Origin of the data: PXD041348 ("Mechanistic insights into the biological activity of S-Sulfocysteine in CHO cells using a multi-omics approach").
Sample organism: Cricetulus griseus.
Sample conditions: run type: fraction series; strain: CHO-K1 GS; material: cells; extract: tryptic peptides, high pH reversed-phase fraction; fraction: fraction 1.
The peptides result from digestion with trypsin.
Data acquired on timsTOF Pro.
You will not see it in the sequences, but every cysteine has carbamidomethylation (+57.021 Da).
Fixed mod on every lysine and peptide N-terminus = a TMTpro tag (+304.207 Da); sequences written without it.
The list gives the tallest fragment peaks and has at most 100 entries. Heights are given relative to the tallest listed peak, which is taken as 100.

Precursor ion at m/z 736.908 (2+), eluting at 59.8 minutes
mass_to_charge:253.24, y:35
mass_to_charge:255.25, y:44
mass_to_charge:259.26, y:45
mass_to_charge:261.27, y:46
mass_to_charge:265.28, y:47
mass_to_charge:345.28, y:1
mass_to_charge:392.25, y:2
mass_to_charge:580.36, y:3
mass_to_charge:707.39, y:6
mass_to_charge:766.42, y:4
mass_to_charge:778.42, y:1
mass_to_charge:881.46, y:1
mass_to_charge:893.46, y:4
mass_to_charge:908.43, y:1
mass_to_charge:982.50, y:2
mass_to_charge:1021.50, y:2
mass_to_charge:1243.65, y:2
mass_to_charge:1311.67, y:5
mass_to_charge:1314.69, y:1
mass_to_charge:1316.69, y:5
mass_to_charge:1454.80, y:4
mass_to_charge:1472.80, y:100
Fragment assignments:
mz,ion
580.36,y2+ +EK
766.42,y4+ +AD
881.46,y5+ +D
982.50,y6+ +T
392.25,b1+ +S
707.39,b4+ +VTD
778.42,b5+ +A
893.46,b6+ +D
1472.80,precursor+
Proposed peptides:
1) SVTDADEK: good, 90%
PTMs: only the fixed ones
Calculated monoisotopic mass: 1471.8015 Da
Intensity explained: 34%
Precursor neutral mass: 1471.801 Da